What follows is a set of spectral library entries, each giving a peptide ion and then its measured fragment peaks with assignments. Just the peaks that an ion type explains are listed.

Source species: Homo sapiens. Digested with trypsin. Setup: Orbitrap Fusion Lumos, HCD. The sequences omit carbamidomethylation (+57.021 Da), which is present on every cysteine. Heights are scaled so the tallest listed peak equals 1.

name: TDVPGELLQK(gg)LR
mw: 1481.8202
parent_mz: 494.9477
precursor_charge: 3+
ms2:
  1070.6281: 0.47  # y8
  884.5643: 0.36  # y6
  771.4869: 0.60  # y5
  658.4006: 1.00  # y4
  584.3467: 1.00  # y9++
  575.8332: 0.23  # y9-NH3++
  530.3448: 0.57  # y3
  397.2075: 0.29  # PGEL internal
  284.1230: 0.49  # PGE internal
  227.1745: 0.27  # LL internal
  217.0818: 0.75  # b2
  199.1793: 0.23  # LL-CO internal
  175.1189: 0.28  # y1
Probability correct: 99%

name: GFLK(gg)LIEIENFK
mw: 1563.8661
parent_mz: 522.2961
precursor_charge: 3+
ms2:
  1005.5521: 0.30  # y8
  892.4702: 0.21  # y7
  779.3932: 1.00  # y6
  761.3854: 0.18  # y6-H2O
  673.3977: 0.31  # b5
  650.3514: 0.53  # y5
  560.3164: 0.22  # b4
  537.2666: 0.50  # y4
  469.3152: 0.18  # LK(gg)L internal
  408.2273: 0.36  # y3
  294.1836: 0.21  # y2
  205.0974: 0.23  # b2
  177.1016: 0.74  # a2
Probability correct: 99%

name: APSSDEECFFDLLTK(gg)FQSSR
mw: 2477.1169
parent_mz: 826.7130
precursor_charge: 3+
ms2:
  1308.6851: 0.18  # y10
  1285.4683: 0.52  # b11
  1193.6476: 0.16  # y9
  1080.5796: 0.37  # y8
  1023.3682: 0.19  # b9
  967.4960: 1.00  # y7
  876.3014: 0.16  # b8
  866.4500: 0.36  # y6
  624.3131: 0.52  # y5
  540.7949: 0.09  # y8++
  484.2529: 0.18  # y7++
  477.2385: 0.14  # y4
  349.1837: 0.17  # y3
  263.1019: 0.10  # FD internal
  262.1547: 0.08  # y2
  175.1181: 0.13  # y1
Probability correct: 99%

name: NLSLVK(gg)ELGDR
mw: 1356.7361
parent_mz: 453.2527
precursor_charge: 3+
ms2:
  930.4972: 0.20  # y7
  831.4320: 0.43  # y6
  589.2945: 0.41  # y5
  571.2816: 0.10  # y5-H2O
  460.2522: 0.43  # y4
  416.2177: 0.17  # y6++
  347.1677: 0.53  # y3
  228.1336: 0.22  # b2
  211.1072: 0.12  # b2-NH3
  201.1229: 0.38  # LS internal
  200.1389: 1.00  # a2
  183.1120: 0.18  # LS-H2O internal
  175.1184: 0.28  # y1
  173.1277: 0.30  # LS-CO internal
  158.0913: 0.08  # y1-NH3
Probability correct: 99%